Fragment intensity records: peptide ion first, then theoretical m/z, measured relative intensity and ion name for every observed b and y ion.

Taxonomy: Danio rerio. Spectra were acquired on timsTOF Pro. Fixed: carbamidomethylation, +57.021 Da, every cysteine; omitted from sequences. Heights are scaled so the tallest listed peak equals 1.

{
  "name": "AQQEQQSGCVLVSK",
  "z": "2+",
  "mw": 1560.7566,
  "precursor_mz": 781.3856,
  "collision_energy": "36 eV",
  "masses": [234.145, 328.162, 333.213, 446.297, 457.204, 545.366, 585.263, 705.396, 713.321, 762.418, 800.353, 849.450, 977.508, 1017.405, 1105.567, 1116.474, 1229.558, 1234.610, 1362.668],
  "heights": [0.16, 0.83, 0.75, 0.71, 1.00, 0.20, 0.15, 0.30, 0.32, 0.39, 0.18, 0.19, 0.26, 0.07, 0.07, 0.07, 0.14, 0.17, 0.14],
  "ann": ["y2", "b3", "y3", "y4", "b4", "y5", "b5", "y6", "b6", "y7", "b7", "y8", "y9", "b9", "y10", "b10", "b11", "y11", "y12"]
}

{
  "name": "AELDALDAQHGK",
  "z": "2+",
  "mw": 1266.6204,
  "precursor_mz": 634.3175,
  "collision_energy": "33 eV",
  "masses": [201.087, 204.134, 314.171, 341.193, 429.198, 469.252, 500.235, 540.289, 613.319, 655.316, 728.346, 768.400, 799.383, 839.437, 954.464, 1067.548, 1196.591],
  "heights": [0.26, 0.20, 0.21, 0.66, 0.39, 0.28, 0.26, 0.62, 0.15, 0.51, 0.25, 1.00, 0.12, 0.32, 0.12, 0.12, 0.05],
  "ann": ["b2", "y2", "b3", "y3", "b4", "y4", "b5", "y5", "b6", "y6", "b7", "y7", "b8", "y8", "y9", "y10", "y11"]
}

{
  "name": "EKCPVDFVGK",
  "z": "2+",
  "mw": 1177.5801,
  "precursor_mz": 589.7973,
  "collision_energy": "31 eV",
  "masses": [258.145, 303.203, 418.175, 450.271, 515.228, 565.298, 614.297, 664.366, 729.324, 761.419, 921.450, 975.460, 1032.482, 1049.545],
  "heights": [0.07, 0.10, 0.67, 0.36, 0.16, 0.25, 0.26, 0.18, 0.08, 1.00, 0.37, 0.11, 0.12, 0.08],
  "ann": ["b2", "y3", "b3", "y4", "b4", "y5", "b5", "y6", "b6", "y7", "y8", "b8", "b9", "y9"]
}